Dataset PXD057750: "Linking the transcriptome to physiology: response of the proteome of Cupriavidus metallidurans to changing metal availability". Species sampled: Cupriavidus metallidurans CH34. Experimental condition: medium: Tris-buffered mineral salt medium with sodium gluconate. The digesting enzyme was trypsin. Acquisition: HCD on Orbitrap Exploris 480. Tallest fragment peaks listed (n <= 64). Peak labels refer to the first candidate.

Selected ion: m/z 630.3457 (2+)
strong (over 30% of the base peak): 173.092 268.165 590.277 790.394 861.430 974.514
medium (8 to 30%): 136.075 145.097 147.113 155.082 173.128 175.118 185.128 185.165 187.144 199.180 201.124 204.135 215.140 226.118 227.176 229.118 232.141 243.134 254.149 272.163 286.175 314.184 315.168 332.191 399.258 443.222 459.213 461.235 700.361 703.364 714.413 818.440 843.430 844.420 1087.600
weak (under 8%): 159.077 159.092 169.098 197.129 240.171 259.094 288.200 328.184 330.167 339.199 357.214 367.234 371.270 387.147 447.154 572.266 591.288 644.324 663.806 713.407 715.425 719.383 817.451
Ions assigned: 147.113 y1 +K, 204.135 y2 +G, 332.191 y3 +Q, 461.235 y4 +E, 590.277 y5 +E, 703.364 y6 +I, 790.394 y7 +S, 861.430 y8 +A, 974.514 y9 +L, 1087.600 y10 +I, 173.092 b2 +AT, 286.175 b3 +I, 399.258 b4 +L, 314.184 y3-H2O, 315.168 y3-NH3, 443.222 y4-H2O, 572.266 y5-H2O, 843.430 y8-H2O, 155.082 b2-H2O, 268.165 b3-H2O, 145.097 a2, 159.077 internal AS, 173.128 internal SI-CO, 185.128 internal LA, 187.144 internal TI-CO, 197.129 internal TI-H2O, 199.180 internal IL-CO, 201.124 internal SI, 215.140 internal TI, 227.176 internal IL, 243.134 internal IE, 254.149 internal LAS-H2O, 259.094 internal EE, 272.163 internal LAS, 330.167 internal SIE
Candidates, best first:
1. ATILASIEEQGK (99%)
Modifications: none
Chemical formula: C54H94N14O20
Theoretical neutral mass: 1258.6769 Da
Backbone bonds with an ion: 10 of 11
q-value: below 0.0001